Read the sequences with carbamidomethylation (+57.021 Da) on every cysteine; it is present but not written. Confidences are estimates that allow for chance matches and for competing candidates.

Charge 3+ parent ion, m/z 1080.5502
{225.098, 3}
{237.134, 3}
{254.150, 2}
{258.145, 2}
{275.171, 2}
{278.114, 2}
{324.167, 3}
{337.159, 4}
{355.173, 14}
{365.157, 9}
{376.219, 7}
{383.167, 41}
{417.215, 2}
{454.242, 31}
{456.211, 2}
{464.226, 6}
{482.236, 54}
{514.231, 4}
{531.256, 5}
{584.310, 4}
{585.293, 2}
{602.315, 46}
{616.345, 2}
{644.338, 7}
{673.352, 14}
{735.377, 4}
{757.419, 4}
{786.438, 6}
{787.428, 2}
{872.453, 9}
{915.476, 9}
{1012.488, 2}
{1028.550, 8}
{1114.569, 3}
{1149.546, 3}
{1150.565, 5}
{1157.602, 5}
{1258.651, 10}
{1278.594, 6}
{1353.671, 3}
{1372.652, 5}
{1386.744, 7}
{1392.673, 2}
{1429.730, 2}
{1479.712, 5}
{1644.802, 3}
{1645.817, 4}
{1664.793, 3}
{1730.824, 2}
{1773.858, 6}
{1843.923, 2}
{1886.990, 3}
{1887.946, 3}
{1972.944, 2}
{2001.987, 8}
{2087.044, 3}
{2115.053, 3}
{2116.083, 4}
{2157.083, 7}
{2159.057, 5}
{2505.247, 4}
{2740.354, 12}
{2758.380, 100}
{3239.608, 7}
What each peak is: 225.098 is int(SH), 237.134 is int(HV), 254.150 is int(VPG), 258.145 is y2-NH3, 275.171 is y2, 278.114 is int(YN), 324.167 is int(SHV), 355.173 is a4, 365.157 is b4-H2O, 376.219 is y3, 383.167 is b4, 417.215 is int(PGVY), 454.242 is a5, 456.211 is int(PETQ), 464.226 is b5-H2O, 482.236 is b5, 531.256 is int(PGVYN), 584.310 is y5-H2O, 585.293 is y5-NH3, 602.315 is y5, 644.338 is int(PGVYNI), 673.352 is y6, 735.377 is b8, 786.438 is y7, 915.476 is y8, 1012.488 is b10, 1028.550 is y9, 1114.569 is y19 2+, 1157.602 is y10, 1258.651 is y11, 1353.671 is b13, 1386.744 is y12, 1644.802 is y14, 1645.817 is y14 isotope, 1773.858 is y15, 1886.990 is y16, 2001.987 is y17, 2115.053 is y18, 2505.247 is y21, 2740.354 is y24-H2O, 2758.380 is y24, 3239.608 is precursor
Interpretation: ASSHVPGVYNILDLEEEKTEIELAPETQK
Confidence: 99%
Chemical formula: C142H227N35O51
Theoretical neutral mass: 3238.6245 Da
Mass error: +1.3 ppm
Matched intensity: 85%
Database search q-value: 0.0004
Organism: Verticillium dahliae
Neutral mass: 3238.629 Da

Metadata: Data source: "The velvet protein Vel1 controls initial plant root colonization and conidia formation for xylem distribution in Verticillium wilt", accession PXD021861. Sample from Verticillium dahliae JR2. Recorded for this sample: strain: JR2; material: mycelium; medium: potato dextrose medium; time: 72 h growth; extract: GFP-Trap affinity pull-down. Protease for the digest: trypsin. The measurements were made on Q Exactive HF. Fragments with a clear isotope pattern were recalculated as singly charged ions.